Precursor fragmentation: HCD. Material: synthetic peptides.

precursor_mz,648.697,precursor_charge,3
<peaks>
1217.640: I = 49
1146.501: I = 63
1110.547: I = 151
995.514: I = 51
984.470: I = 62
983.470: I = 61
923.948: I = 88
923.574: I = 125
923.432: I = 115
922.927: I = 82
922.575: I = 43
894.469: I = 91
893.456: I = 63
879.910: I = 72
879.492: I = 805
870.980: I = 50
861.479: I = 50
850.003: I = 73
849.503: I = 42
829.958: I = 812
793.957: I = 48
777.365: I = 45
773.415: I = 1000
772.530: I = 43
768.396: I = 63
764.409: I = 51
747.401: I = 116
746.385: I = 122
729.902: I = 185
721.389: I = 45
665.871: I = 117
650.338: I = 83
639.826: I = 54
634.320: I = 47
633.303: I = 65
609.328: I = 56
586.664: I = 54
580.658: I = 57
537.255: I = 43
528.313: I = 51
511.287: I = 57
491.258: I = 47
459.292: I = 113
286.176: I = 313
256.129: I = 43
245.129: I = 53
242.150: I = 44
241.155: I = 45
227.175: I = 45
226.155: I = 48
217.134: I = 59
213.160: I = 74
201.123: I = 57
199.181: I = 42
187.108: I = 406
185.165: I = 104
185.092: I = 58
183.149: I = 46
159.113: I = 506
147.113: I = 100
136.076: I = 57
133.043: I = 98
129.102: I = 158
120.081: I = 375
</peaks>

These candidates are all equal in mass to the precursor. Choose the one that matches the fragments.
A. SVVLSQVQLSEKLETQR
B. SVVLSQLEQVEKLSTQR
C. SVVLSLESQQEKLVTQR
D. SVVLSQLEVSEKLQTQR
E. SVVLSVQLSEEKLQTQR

Result: B, SVVLSQLEQVEKLSTQR. Matched ions (b and y): 7 for A, 11 for B, 7 for C, 9 for D and 6 for E.

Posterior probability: 99%
Marked peaks:
  159.113 a2
  185.165 internal VL-CO
  187.108 b2
  201.123 internal LS
  213.160 internal VL
  242.150 internal QL
  286.176 b3
  491.258 y4
  586.664 y15+++
  609.328 y10++
  665.871 y11++
  721.389 y12-NH3++
  729.902 y12++
  764.409 y13-H2O++
  773.415 y13++
  829.958 y14++
  861.479 y7
  870.980 y15-NH3++
  879.492 y15++
  1217.640 y10